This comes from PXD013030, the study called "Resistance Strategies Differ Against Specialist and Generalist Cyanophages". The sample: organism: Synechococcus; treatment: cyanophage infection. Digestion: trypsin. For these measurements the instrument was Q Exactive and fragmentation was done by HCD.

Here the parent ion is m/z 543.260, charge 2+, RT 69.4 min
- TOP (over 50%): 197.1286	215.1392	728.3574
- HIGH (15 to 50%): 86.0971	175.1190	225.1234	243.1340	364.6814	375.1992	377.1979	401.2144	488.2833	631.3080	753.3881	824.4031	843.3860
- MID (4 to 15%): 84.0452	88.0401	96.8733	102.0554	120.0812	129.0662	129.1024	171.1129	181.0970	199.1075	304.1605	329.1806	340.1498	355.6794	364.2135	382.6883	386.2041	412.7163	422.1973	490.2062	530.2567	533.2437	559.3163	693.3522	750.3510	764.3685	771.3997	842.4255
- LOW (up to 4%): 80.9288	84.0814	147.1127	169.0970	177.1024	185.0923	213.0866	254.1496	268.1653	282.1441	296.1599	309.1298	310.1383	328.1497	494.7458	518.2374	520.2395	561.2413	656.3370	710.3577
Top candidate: ELDPTEPER
Conf.: 99%
Elemental formula: C45H72N12O19
Monoisotopic mass: 1084.5037 Da
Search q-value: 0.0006
Observed mass: 1084.505 Da
Order not shown by the fragments: E1-L2
Peak labels: 175.12 is y1, 304.16 is y2, 401.21 is y3, 530.26 is y4, 631.31 is y5, 728.36 is y6, 364.68 is y6^2, 843.39 is y7, 422.20 is y7^2, 243.13 is b2, 355.68 is y6-H2O^2, 225.12 is b2-H2O, 340.15 is b3-H2O, 102.06 is a1, 215.14 is a2, 171.11 is PT-CO internal, 181.10 is PT-H2O internal, 185.09 is DP-CO internal, 199.11 is PT internal, 213.09 is DP internal, 310.14 is PTE-H2O internal, 328.15 is PTE internal, 84.05 is imm. E-H2O, 86.10 is imm. L/I, 88.04 is imm. D